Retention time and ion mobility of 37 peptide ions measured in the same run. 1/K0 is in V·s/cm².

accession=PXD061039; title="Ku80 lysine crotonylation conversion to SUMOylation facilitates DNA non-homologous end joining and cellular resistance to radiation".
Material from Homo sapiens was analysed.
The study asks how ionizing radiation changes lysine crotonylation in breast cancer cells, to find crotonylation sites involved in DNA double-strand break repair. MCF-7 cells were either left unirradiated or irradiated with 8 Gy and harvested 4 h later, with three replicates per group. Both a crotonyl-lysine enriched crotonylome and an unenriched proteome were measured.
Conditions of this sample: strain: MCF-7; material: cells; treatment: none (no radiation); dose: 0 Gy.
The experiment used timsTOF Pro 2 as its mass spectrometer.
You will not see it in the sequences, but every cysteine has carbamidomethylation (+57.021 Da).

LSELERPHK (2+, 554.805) RT 2.3 min; 1/K0 = 0.874
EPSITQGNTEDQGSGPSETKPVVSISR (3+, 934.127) RT 26.6 min; 1/K0 = 1.005
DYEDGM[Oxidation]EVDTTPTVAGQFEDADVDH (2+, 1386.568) RT 49.5 min; 1/K0 = 1.311
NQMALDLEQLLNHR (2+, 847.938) RT 62.4 min; 1/K0 = 1.133
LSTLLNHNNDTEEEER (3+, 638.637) RT 13.4 min; 1/K0 = 0.879
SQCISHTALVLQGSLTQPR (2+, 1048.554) RT 36.6 min; 1/K0 = 1.244
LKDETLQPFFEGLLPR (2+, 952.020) RT 73.7 min; 1/K0 = 1.168
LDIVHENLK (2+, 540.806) RT 19.6 min; 1/K0 = 0.908
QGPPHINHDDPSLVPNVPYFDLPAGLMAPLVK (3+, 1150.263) RT 81.6 min; 1/K0 = 1.105
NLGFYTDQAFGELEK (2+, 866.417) RT 59.9 min; 1/K0 = 1.106
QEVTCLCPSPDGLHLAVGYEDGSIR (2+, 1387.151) RT 56.0 min; 1/K0 = 1.346
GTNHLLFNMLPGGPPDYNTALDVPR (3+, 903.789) RT 72.0 min; 1/K0 = 0.953
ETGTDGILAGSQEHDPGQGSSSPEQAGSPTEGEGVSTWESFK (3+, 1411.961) RT 49.3 min; 1/K0 = 1.137
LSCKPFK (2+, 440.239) RT 5.2 min; 1/K0 = 0.819
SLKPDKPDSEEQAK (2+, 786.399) RT 1.7 min; 1/K0 = 1.007
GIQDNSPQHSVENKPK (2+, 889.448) RT 5.4 min; 1/K0 = 1.125
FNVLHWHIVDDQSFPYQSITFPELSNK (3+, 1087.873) RT 78.2 min; 1/K0 = 1.090
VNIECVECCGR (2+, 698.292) RT 18.4 min; 1/K0 = 0.958
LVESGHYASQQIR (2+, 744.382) RT 8.2 min; 1/K0 = 1.045
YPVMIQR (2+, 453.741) RT 18.5 min; 1/K0 = 0.811
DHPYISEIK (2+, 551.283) RT 14.1 min; 1/K0 = 0.919
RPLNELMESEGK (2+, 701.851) RT 15.6 min; 1/K0 = 0.990
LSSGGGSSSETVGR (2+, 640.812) RT 4.5 min; 1/K0 = 0.928
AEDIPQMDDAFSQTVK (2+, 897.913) RT 46.0 min; 1/K0 = 1.117
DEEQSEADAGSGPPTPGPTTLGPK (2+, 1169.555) RT 29.4 min; 1/K0 = 1.232
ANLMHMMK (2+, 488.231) RT 12.7 min; 1/K0 = 0.849
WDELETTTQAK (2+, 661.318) RT 19.2 min; 1/K0 = 0.946
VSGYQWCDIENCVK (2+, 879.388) RT 42.8 min; 1/K0 = 1.088
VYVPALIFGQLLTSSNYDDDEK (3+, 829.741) RT 86.1 min; 1/K0 = 1.010
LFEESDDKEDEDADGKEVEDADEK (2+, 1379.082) RT 17.5 min; 1/K0 = 1.283
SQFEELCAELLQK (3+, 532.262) RT 57.2 min; 1/K0 = 0.811
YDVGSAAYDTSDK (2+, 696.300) RT 15.1 min; 1/K0 = 0.976
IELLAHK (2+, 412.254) RT 10.4 min; 1/K0 = 0.796
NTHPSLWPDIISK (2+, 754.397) RT 44.6 min; 1/K0 = 1.031
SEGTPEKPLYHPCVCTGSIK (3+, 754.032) RT 18.5 min; 1/K0 = 1.014
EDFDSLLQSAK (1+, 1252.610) RT 46.2 min; 1/K0 = 1.328
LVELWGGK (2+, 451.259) RT 34.3 min; 1/K0 = 0.796